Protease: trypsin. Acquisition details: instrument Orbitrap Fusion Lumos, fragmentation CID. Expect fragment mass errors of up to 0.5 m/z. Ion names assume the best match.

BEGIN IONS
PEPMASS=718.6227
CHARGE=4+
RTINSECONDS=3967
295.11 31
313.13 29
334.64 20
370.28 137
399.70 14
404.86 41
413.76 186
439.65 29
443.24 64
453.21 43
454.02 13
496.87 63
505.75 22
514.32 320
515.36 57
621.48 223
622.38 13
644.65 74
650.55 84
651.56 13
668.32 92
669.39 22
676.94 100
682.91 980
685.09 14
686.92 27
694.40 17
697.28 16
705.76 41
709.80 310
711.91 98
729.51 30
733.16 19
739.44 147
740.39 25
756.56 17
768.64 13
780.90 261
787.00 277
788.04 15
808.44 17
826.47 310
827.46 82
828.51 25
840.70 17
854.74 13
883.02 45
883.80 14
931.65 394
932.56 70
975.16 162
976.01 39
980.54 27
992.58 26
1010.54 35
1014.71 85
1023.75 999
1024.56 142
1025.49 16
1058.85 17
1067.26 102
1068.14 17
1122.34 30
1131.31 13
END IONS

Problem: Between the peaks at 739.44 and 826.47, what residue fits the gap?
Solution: A gap of 87.03 fits serine (S), residue mass 87.03.

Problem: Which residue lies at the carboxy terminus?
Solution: Residue: arginine (R).

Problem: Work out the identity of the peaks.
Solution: 370.28: b7 2+ | 413.76: b8 2+ | 443.24: b3 | 514.32: b4 | 515.36: b4 iso1 | 621.48: y19 3+ | 650.55: y20 3+ | 668.32: b6 | 669.39: b6 iso1 | 682.91: y21 3+ | 711.91: y22 3+ | 739.44: b7 | 740.39: b7 iso1 | 787.00: y25 3+ | 826.47: b8 | 827.46: b8 iso1 | 883.02: y18 2+ | 931.65: y19 2+ | 975.16: y20 2+ | 992.58: b10-H2O | 1010.54: b10 | 1014.71: y21-H2O 2+ | 1023.75: y21 2+ | 1067.26: y22 2+

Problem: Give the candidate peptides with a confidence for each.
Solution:
#1 (+229.16)-AAAAPGASPSPGGDAAWSEAGPGPRPLAR (prob. 0.99)

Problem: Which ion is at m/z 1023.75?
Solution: At m/z 1023.75: y21 2+, corresponding to the last 21 residues (PSPGGDAAWSEAGPGPRPLAR), charge 2+.

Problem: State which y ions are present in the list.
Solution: y18, y19, y20, y21, y22 and y25.

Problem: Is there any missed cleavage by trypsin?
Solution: Zero.